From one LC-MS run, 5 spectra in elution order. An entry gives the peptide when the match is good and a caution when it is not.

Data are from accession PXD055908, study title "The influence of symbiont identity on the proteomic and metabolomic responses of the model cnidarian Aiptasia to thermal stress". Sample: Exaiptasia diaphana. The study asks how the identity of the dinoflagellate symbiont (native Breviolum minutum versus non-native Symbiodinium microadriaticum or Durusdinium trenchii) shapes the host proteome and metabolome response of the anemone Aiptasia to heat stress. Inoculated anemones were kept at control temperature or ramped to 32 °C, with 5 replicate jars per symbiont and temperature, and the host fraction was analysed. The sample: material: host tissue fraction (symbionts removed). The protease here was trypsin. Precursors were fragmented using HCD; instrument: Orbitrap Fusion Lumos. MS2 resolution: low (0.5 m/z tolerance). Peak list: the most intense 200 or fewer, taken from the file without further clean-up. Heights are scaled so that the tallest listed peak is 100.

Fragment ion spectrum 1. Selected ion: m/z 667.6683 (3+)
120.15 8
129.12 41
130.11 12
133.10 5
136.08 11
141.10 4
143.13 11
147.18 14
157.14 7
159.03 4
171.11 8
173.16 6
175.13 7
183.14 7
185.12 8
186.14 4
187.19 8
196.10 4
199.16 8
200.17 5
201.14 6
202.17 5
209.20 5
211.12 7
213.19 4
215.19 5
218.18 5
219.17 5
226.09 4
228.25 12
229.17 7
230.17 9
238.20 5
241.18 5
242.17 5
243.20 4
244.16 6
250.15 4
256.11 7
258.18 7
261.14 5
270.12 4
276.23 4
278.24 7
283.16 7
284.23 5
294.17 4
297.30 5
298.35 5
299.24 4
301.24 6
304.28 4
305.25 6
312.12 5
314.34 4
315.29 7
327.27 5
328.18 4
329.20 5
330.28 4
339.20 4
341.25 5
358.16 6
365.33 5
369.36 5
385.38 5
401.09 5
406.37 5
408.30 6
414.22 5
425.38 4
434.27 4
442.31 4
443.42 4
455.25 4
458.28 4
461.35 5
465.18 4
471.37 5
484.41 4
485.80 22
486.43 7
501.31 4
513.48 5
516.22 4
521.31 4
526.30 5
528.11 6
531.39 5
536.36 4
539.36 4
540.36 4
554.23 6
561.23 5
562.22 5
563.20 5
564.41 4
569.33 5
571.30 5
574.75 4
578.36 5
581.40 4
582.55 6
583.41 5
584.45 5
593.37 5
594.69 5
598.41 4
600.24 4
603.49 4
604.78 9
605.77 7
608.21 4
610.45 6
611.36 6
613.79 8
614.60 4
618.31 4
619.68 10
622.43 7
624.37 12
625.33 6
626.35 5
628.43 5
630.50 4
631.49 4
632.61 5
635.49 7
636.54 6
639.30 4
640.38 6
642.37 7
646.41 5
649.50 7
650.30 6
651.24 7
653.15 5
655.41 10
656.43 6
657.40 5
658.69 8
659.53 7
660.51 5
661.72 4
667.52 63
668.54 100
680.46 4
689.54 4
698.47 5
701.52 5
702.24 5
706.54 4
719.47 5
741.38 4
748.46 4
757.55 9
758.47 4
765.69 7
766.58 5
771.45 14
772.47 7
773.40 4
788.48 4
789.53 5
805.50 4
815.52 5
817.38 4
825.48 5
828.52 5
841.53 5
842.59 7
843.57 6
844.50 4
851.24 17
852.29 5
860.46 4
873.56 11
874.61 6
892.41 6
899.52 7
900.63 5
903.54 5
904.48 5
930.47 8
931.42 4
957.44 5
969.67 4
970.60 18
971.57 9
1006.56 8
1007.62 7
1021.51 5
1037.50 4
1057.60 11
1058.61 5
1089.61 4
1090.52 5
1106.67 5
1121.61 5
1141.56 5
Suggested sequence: (cam)-DKGIQTSEDAKFYGVSAK, 85%
Chemical formula: C87H137N23O31 | Share of listed intensity explained: 17% | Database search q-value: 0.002 | Residues whose order the peaks leave open: Q5-D9, G14-V15
Fragment ions: {"147.18": "y1", "218.18": "y2", "305.25": "y3", "461.35": "y5", "624.37": "y6", "771.45": "y7", "899.52": "y8", "970.60": "y9", "485.80": "y9++", "851.24": "y16++", "173.16": "b1", "301.24": "b2", "358.16": "b3", "471.37": "b4", "689.54": "b12++", "129.12": "y1-H2O", "120.15": "immonium F", "136.08": "immonium Y", "625.33": "y6 iso1", "772.47": "y7 iso1", "900.63": "y8 iso1", "971.57": "y9 iso1"}

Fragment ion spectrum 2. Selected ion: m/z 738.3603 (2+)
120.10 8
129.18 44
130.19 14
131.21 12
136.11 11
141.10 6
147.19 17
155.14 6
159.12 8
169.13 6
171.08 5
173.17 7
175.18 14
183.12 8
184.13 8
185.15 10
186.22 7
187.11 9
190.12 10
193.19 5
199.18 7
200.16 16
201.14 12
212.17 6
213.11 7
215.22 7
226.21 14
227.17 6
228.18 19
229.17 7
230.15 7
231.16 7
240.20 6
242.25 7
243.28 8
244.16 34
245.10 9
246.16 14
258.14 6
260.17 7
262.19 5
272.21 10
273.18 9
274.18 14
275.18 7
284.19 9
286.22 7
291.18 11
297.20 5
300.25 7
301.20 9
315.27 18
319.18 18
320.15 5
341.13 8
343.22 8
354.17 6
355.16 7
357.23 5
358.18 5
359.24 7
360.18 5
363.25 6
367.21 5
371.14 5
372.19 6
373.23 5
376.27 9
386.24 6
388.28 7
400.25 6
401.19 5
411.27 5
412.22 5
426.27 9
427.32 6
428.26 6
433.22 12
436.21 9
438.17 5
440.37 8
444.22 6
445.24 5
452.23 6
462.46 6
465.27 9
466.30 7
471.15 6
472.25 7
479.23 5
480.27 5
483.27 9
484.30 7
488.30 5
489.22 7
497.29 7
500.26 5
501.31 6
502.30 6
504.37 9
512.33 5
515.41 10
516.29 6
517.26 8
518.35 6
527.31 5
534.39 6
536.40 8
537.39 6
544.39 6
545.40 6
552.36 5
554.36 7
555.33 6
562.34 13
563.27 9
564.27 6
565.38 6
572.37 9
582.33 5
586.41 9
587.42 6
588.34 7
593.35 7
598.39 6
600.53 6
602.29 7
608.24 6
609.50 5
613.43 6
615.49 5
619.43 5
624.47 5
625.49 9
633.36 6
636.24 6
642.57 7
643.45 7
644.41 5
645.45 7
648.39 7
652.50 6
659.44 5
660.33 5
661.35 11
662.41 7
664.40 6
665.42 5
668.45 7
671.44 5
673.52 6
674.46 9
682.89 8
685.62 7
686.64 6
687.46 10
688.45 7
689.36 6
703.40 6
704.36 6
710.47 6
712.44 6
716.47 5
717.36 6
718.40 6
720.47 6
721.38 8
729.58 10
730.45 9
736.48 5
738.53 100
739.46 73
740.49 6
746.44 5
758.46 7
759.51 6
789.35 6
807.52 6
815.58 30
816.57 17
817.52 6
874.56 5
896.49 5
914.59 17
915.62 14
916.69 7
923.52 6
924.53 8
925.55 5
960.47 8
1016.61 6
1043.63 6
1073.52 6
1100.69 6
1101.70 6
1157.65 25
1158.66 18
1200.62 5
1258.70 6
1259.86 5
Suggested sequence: (cam)-C(cam)TGGEVGATASLAPK, 75%
Fragment ions: {"147.19": "y1", "244.16": "y2", "315.27": "y3", "515.41": "y5", "586.41": "y6", "687.46": "y7", "758.46": "y8", "815.58": "y9", "914.59": "y10", "1043.63": "y11", "1100.69": "y12", "1157.65": "y13", "1258.70": "y14", "319.18": "b2", "376.27": "b3", "433.22": "b4", "562.34": "b5", "661.35": "b6", "718.40": "b7", "789.35": "b8", "129.18": "y1-H2O", "226.21": "y2-H2O", "301.20": "b2-H2O", "358.18": "b3-H2O", "190.12": "a1", "291.18": "a2", "633.36": "a6", "729.58": "parent-H2O++", "816.57": "y9 iso1", "1158.66": "y13 iso1", "1259.86": "y14 iso1"}

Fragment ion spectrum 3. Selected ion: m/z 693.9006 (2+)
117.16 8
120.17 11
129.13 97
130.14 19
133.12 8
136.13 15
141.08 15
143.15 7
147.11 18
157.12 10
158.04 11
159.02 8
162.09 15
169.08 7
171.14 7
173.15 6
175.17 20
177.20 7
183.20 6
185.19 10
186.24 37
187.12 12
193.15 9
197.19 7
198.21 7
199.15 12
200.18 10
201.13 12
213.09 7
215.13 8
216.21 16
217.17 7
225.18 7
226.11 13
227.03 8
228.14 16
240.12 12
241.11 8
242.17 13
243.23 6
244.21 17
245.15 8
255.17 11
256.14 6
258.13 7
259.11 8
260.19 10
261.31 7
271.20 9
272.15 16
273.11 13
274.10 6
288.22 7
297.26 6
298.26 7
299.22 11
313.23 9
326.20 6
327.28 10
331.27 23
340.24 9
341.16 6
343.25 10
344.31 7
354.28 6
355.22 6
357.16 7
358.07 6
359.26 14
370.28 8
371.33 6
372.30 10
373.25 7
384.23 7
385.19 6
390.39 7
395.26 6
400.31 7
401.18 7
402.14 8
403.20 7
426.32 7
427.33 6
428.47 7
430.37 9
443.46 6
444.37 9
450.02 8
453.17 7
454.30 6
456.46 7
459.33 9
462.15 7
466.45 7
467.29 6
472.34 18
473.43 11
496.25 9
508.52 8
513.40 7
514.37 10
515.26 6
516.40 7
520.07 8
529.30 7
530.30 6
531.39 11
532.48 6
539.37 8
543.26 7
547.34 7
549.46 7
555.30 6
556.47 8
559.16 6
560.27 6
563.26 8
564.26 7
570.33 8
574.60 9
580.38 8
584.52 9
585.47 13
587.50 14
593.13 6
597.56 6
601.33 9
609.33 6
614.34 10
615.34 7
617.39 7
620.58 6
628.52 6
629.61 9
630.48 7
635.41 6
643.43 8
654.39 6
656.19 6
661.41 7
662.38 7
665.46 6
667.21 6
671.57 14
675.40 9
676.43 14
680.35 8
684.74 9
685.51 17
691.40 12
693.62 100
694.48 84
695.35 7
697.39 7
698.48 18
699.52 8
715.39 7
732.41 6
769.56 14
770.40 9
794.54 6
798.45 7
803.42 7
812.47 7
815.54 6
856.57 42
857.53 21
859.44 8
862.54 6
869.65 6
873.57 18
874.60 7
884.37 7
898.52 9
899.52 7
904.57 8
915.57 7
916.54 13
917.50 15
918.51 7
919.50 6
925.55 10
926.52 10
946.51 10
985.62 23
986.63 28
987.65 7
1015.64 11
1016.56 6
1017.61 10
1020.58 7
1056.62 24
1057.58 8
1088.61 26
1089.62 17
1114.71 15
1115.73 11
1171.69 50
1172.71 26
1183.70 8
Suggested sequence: (cam)-SQKIENVSIALK, 65%
Fragment ions: {"147.11": "y1", "260.19": "y2", "331.27": "y3", "444.37": "y4", "531.39": "y5", "873.57": "y8", "986.63": "y9", "1114.71": "y10", "401.18": "b3", "514.37": "b4", "643.43": "b5", "856.57": "b7", "1056.62": "b9", "129.13": "y1-H2O", "313.23": "y3-H2O", "426.32": "y4-H2O", "513.40": "y5-H2O", "255.17": "b2-H2O", "384.23": "b3-NH3", "496.25": "b4-H2O", "925.55": "b8-H2O", "117.16": "a1", "857.53": "b7 iso1", "874.60": "y8 iso1", "987.65": "y9 iso1", "1057.58": "b9 iso1", "1115.73": "y10 iso1"}

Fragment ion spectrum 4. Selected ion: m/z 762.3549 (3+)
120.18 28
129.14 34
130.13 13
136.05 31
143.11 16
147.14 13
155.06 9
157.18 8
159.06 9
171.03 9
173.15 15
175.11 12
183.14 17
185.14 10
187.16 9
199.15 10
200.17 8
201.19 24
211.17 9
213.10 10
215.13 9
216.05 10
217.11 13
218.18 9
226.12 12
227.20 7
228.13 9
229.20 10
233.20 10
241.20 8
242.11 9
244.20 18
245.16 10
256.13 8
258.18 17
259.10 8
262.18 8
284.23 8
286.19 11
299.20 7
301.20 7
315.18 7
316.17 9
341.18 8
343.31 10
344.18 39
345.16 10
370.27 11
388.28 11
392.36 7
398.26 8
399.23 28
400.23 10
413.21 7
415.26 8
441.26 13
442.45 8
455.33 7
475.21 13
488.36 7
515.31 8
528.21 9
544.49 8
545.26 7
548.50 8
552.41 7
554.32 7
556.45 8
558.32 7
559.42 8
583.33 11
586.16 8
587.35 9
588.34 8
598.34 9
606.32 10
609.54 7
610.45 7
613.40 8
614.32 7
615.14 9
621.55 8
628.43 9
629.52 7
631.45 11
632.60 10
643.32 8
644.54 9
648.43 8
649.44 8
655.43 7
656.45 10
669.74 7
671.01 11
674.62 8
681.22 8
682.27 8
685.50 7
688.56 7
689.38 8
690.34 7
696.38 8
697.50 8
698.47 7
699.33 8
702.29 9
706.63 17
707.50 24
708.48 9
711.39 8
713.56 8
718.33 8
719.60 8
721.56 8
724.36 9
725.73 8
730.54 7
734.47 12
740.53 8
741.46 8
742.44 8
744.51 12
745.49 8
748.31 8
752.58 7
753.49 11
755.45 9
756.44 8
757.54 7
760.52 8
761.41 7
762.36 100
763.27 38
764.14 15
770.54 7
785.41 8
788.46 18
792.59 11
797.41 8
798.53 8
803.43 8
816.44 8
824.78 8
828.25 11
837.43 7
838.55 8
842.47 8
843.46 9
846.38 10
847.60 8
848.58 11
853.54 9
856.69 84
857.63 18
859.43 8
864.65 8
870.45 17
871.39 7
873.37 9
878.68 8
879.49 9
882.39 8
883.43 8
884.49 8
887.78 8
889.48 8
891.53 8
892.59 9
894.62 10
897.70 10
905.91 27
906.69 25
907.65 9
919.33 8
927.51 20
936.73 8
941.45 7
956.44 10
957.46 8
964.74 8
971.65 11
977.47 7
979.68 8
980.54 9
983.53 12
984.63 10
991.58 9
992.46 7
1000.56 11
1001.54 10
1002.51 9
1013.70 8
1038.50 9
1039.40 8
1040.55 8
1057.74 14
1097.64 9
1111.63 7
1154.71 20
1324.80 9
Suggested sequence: C(pyrocam)EAMVGEIGEDKLYEQFRK, 25%
Fragment ions: {"147.14": "y1", "707.50": "y5", "870.45": "y6", "983.53": "y7", "1111.63": "y8", "856.69": "y14++", "905.91": "y15++", "971.65": "y16++", "344.18": "b3", "475.21": "b4", "873.37": "b8", "129.14": "y1-H2O", "120.18": "immonium F", "136.05": "immonium Y", "871.39": "y6 iso1"}

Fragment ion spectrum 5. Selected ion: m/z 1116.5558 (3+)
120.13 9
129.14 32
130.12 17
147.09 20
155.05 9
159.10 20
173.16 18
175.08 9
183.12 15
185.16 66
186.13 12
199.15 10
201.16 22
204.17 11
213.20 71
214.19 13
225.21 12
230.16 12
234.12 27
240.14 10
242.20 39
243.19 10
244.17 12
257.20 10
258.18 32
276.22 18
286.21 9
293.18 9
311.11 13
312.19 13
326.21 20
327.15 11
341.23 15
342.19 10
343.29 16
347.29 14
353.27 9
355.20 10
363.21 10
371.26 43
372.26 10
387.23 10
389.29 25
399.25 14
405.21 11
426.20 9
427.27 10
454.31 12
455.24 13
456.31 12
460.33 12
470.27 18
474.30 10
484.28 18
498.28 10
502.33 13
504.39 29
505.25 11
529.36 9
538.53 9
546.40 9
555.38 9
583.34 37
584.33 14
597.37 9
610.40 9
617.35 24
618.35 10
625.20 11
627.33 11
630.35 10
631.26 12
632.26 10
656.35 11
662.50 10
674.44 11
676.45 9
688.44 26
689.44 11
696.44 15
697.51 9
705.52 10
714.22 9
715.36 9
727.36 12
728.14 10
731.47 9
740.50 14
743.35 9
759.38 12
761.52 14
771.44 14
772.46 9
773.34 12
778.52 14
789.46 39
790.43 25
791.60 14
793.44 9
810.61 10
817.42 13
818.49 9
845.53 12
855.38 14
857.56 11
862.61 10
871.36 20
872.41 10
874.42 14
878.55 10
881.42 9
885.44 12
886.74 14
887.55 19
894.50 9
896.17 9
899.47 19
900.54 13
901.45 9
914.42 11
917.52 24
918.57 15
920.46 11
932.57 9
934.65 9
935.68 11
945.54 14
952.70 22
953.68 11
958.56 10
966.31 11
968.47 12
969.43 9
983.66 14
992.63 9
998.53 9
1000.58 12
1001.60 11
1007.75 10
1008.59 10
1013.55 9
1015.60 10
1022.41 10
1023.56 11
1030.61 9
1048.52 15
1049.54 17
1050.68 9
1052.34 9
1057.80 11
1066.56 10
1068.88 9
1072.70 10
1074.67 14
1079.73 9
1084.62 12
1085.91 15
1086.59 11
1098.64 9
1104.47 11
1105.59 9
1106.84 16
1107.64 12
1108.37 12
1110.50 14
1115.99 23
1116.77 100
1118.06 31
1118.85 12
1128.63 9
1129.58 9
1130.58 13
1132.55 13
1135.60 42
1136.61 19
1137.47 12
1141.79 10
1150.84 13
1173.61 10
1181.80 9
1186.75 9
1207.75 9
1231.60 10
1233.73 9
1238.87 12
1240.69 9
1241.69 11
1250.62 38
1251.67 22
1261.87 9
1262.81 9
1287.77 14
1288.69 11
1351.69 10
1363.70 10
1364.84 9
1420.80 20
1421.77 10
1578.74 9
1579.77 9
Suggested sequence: IVLQEIKKPEC(cam)DEWGTGLDSMQTALDLEK at M+1, 99%
Chemical formula: C145H236N36O50S2 | Share of listed intensity explained: 32% | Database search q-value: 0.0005 | Residues whose order the peaks leave open: I1-V2, P9-W14
Fragment ions: {"147.09": "y1", "276.22": "y2", "389.29": "y3", "504.39": "y4", "617.35": "y5", "688.44": "y6", "789.46": "y7", "917.52": "y8", "1048.52": "y9", "1135.60": "y10", "1250.62": "y11", "1363.70": "y12", "1420.80": "y13", "761.52": "y14++", "1578.74": "y15", "213.20": "b2", "326.21": "b3", "454.31": "b4", "583.34": "b5", "696.44": "b6", "952.70": "b8", "992.63": "b17++", "129.14": "y1-H2O", "371.26": "y3-H2O", "771.44": "y7-H2O", "899.47": "y8-H2O", "934.65": "b8-H2O", "185.16": "a2", "159.10": "immonium W", "505.25": "y4 iso1", "584.33": "b5 iso1", "618.35": "y5 iso1", "689.44": "y6 iso1", "697.51": "b6 iso1", "790.43": "y7 iso1", "918.57": "y8 iso1", "953.68": "b8 iso1", "1136.61": "y10 iso1", "1251.67": "y11 iso1", "1364.84": "y12 iso1", "1421.77": "y13 iso1", "1579.77": "y15 iso1"}